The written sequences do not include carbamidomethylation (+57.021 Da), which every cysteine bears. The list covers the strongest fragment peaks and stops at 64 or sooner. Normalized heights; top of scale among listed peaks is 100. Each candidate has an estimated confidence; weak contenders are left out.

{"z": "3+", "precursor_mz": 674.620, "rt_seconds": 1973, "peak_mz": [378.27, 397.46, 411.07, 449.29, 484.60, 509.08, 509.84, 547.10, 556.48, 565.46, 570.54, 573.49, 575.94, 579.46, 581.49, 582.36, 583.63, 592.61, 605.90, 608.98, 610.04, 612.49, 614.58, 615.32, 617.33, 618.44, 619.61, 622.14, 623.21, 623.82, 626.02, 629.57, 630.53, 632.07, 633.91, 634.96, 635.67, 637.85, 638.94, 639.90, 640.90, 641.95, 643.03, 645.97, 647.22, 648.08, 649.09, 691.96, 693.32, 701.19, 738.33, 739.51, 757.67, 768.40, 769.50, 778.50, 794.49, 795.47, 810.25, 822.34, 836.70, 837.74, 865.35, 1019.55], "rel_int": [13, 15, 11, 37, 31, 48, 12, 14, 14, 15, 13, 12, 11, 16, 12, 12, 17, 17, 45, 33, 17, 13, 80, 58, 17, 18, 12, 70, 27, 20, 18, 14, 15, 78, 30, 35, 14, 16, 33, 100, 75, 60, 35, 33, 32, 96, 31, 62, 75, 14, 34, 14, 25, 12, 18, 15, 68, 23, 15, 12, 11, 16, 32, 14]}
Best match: (+27.99)-HLDACETMGNATAICSDK
Match confidence: doubtful, 25%
Other contenders: HLDACET(+27.99)MGNATAICSDK (doubtful, 5%)
Annotation for the first candidate:
b11++ 614.58
y6 693.32
y5 622.14
y7 794.49
y4 509.08
y12++ 634.96
y8 865.35
y5 M+1 623.21
b14++ 757.67
y7 M+1 795.47
b10++ 579.46

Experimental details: The study covers Mus musculus and Rattus norvegicus. Conditions of this sample: material: brain membrane fraction; treatment: affinity purification with anti-CAC1E; method: Orbitrap Elite, CID top10. Proteolytic enzyme: trypsin. Fragmentation used: CID. Fragment masses are of low resolution, good to about 0.5 m/z.